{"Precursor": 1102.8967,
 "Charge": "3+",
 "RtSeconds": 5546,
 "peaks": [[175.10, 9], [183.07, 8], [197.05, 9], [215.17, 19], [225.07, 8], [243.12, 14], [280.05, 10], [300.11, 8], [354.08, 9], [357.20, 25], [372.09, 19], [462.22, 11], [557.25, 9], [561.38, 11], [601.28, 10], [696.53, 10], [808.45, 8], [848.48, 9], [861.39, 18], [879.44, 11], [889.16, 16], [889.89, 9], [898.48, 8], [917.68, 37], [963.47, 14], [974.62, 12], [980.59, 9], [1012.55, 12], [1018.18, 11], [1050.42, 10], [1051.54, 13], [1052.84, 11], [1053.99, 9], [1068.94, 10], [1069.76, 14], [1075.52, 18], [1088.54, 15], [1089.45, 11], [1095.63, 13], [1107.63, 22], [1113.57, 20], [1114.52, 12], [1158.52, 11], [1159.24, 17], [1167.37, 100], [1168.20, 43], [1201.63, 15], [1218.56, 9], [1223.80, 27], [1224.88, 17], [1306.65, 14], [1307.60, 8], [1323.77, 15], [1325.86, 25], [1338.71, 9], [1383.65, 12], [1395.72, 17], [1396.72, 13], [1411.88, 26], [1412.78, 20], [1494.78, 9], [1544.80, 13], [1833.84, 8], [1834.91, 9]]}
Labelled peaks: 175.10 y1 | 462.22 y4 | 561.38 y5 | 1088.54 y10 | 1201.63 y11 | 601.28 y11(2+) | 1338.71 y12 | 1395.72 y13 | 1494.78 y14 | 889.16 y17(2+) | 1833.84 y18 | 917.68 y18(2+) | 1068.94 y21(2+) | 1325.86 y26(2+) | 1383.65 y27(2+) | 1411.88 y28(2+) | 243.12 b2 | 372.09 b3 | 357.20 y3-H2O | 225.07 b2-H2O | 354.08 b3-H2O | 215.17 a2 | 861.39 y8 or b8 | 1167.37 y23(2+) or b23(2+) | 1223.80 y24(2+) or b24(2+) | 1089.45 y10+i | 1396.72 y13+i | 1834.91 y18+i
Candidate sequences: {"EIEIGDGFLPVCSLGPGQVGHLNLGQDVSSLR": "99%"}
Chemical formula: C144H232N40O47S; Precursor mass error: -1.0 ppm; Backbone bonds with an ion: 16 of 31; Organism: Homo sapiens; Neutral mass: 3305.668 Da; Residues whose order the peaks leave open: E1-I2, G7-V11, C12-L14, P16-Q18, N23-D27, S29-L31

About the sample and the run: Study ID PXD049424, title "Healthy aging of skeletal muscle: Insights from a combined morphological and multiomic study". The sample was sourced from Homo sapiens. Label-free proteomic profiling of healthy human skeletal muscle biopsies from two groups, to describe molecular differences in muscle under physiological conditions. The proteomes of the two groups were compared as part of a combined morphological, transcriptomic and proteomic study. Cryosections lysed in SDS buffer with sonication, reduced (TCEP), alkylated (IAA), S-Trap trypsin digestion; nano-LC C18 120 min gradient, DIA acquisition on Orbitrap with iRT standards; MaxQuant library-based LFQ. Peptides were produced with trypsin as the protease. For these measurements the instrument was Orbitrap Fusion Lumos and fragmentation was done by HCD. Fragment masses are of low resolution, good to about 0.5 m/z.